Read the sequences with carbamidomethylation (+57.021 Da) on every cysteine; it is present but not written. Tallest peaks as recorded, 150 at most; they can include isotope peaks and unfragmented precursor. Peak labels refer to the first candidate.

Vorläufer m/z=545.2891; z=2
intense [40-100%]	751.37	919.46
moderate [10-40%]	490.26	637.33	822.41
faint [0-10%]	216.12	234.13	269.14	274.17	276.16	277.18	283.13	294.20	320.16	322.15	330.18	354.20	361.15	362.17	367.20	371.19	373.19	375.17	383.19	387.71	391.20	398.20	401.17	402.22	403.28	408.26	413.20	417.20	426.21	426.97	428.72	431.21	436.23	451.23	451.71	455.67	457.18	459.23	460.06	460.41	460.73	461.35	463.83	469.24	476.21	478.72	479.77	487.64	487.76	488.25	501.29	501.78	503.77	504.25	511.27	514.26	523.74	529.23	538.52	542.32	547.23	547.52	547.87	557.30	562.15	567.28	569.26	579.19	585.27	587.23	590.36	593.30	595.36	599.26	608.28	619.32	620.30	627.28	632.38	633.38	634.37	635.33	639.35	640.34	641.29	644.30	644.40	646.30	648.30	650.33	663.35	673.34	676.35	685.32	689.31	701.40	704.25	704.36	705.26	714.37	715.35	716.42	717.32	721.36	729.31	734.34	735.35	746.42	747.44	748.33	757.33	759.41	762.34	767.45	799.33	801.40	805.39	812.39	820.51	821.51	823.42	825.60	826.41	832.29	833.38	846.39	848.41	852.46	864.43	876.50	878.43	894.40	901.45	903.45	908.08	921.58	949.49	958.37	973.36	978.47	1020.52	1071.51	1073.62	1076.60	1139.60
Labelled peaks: 276.16 y2; 362.17 int. FVD; 373.19 y3-H2O; 436.23 b5-NH3; 451.23 y8-H2O^2+; 451.71 y8-NH3^2+; 476.21 int. NFVD; 490.26 y4; 619.32 y5-H2O; 620.30 y5-NH3; 637.33 y5; 644.30 int. PANFVD; 734.34 y6-NH3; 735.35 y6-NH3 isotope; 751.37 y6; 805.39 y7-NH3; 822.41 y7; 823.42 y7 isotope; 901.45 y8-H2O; 919.46 y8
Candidate: GIPANFVDTR
Conf.: 0.99
Formula: C48H76N14O15 | Matched intensity: 60% | Cleavages seen: 6 of 9 | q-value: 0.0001 | Order taken from the database: G1-I2, V7-D8, T9-R10

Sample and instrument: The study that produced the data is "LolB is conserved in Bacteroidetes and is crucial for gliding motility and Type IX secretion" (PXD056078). Source species: Flavobacterium johnsoniae. Proteins were proteolysed with trypsin. The instrument used was timsTOF Pro.